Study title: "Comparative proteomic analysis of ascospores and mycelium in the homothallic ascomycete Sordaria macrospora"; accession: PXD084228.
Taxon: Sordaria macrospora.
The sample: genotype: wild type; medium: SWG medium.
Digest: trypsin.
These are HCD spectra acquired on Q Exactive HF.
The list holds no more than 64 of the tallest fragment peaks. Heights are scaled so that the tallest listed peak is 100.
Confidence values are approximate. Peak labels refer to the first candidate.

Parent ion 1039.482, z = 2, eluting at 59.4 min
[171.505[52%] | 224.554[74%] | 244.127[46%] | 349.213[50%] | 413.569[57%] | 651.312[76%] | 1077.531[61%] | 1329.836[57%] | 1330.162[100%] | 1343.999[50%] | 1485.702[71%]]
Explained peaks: 244.127 b2; 651.312 y6; 1077.531 y10; 1485.702 y13
Plausible peptides:
1) DKDYAFNFANQLGFGENK (60%)
2) anything else (40%)